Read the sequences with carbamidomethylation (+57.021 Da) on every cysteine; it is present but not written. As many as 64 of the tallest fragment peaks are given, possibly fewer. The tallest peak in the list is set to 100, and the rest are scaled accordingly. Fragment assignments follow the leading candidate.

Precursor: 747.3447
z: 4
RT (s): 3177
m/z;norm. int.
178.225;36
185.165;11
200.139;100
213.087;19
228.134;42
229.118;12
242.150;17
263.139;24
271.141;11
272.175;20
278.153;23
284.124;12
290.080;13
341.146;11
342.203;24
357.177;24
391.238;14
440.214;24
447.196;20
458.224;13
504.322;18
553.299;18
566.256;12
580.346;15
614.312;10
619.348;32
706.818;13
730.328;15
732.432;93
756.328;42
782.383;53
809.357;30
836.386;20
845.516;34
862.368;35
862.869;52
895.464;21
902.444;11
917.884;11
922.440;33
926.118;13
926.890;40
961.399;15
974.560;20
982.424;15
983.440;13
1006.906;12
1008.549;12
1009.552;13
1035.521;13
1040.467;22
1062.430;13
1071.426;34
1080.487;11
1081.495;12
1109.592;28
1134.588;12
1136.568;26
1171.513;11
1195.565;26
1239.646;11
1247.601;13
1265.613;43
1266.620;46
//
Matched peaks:
- 278.153: y2+ +MK
- 391.238: y3+ +I
- 504.322: y4+ +I
- 619.348: y5+ +D
- 732.432: y6+ +L
- 845.516: y7+ +I
- 974.560: y8+ +E
- 1134.588: y9+ +C
- 284.124: b3+ +GPE
- 341.146: b4+ +G
- 566.256: b6+ +PQ
- 1171.513: b12+
- 756.328: b16++
- 862.368: b18++ +PD
- 926.890: b19++ +E
- 1006.906: b20++ +C
- 1071.426: b21++ +E
- 917.884: b19-H2O++
- 1062.430: b21-H2O++
- 342.203: internal-ILD
- 862.869: b18++ isotope
Peptide: GPEGPQGP[Oxidation]P[Oxidation]GHQGP[Oxidation]P[Oxidation]GPDECEILDIIMK - 45% / GPEGPQGP[Oxidation]P[Oxidation]GHQGPP[Oxidation]GP[Oxidation]DECEILDIIMK - 10% / GPEGP[Oxidation]QGPP[Oxidation]GHQGP[Oxidation]P[Oxidation]GPDECEILDIIMK - 5% / GPEGPQGPP[Oxidation]GH[Oxidation]QGP[Oxidation]P[Oxidation]GPDECEILDIIMK - 5%
Precursor neutral mass: 2985.350 Da

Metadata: Sample origin: Homo sapiens. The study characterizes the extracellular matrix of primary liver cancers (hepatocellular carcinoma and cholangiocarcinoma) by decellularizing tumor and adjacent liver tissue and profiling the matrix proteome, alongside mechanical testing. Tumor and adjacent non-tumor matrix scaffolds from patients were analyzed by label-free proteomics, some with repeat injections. Digested with trypsin. Mass spectrometer Orbitrap Fusion Lumos, fragmentation HCD.